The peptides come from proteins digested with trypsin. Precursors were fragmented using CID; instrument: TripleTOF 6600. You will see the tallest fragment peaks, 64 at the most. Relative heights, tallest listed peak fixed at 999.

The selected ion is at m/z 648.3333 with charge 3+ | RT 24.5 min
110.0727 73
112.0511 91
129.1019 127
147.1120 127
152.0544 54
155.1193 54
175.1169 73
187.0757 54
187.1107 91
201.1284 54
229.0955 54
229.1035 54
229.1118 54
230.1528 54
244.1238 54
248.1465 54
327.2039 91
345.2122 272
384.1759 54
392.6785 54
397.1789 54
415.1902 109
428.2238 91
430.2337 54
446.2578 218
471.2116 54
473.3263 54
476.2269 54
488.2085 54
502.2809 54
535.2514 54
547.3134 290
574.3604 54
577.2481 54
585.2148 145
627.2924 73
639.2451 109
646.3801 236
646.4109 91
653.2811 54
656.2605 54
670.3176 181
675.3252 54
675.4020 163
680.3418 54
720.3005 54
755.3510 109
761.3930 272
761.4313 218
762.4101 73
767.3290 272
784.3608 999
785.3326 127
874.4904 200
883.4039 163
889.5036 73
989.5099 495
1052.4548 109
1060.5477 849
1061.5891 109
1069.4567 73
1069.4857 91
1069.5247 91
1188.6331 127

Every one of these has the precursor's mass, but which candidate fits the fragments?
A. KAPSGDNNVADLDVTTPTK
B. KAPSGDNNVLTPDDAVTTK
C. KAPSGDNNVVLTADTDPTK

Answer: A

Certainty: high, 99%
Annotated peaks: [(129.1019, "y1-18"), (147.1120, "y1"), (230.1528, "y2-18"), (327.2039, "y3-18"), (345.2122, "y3"), (384.1759, "b8-17^2"), (392.6785, "b8^2"), (446.2578, "y4"), (535.2514, "b11^2"), (547.3134, "y5"), (646.3801, "y6"), (653.2811, "b7-17"), (670.3176, "b7"), (761.3930, "y7"), (767.3290, "b8-17"), (784.3608, "b8"), (874.4904, "y8"), (989.5099, "y9"), (1052.4548, "b11-17"), (1060.5477, "y10"), (1069.4857, "b11")]